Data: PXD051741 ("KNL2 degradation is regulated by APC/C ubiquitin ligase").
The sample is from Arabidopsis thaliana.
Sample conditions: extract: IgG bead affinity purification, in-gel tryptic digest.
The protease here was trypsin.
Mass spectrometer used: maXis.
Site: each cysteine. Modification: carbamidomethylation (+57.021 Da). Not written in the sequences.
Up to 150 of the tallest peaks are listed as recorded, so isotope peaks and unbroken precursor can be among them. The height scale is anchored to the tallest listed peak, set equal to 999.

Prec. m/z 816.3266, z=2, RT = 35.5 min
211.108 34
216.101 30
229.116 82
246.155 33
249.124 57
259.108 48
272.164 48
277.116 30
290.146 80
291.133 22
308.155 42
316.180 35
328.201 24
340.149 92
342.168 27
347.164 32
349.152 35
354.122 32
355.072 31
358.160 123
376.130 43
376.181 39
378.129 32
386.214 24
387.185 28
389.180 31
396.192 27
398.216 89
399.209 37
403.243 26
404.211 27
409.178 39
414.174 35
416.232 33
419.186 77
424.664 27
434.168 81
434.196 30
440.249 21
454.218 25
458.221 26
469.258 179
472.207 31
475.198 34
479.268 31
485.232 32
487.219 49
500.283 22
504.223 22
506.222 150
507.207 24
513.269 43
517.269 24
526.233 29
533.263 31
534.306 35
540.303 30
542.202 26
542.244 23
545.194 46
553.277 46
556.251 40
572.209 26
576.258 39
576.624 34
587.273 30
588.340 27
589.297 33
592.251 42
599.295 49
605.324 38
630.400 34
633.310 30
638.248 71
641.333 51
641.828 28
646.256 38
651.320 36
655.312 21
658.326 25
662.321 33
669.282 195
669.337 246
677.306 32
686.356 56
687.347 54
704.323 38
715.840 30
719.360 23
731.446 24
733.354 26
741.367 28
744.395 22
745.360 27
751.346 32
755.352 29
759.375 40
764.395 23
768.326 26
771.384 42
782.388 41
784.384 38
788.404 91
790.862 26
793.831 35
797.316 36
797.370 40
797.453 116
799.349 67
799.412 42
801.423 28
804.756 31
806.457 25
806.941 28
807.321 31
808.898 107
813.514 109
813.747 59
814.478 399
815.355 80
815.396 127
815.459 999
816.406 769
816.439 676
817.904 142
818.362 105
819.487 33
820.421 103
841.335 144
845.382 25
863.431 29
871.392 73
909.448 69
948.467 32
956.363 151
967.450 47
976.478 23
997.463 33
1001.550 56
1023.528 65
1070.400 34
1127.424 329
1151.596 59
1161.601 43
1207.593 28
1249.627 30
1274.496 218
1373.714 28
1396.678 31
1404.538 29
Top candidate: EVEFGNDGDYSEDR [99%]
PTMs: none
Formula: C67H94N18O30
Monoisotopic mass: 1630.6383 Da
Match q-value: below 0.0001
Measured neutral mass: 1630.639 Da
Residues whose order the peaks leave open: E1-V2, G8-D9, D13-R14
Peak labels: 290.146 y2; 419.186 y3; 506.222 y4; 669.282 y5; 841.335 y7; 956.363 y8; 1070.400 y9; 1127.424 y10; 1274.496 y11; 229.116 b2; 358.160 b3; 211.108 b2-18; 340.149 b3-18; 487.219 b4-18; 807.321 prec-18^2; 434.168 internal FGND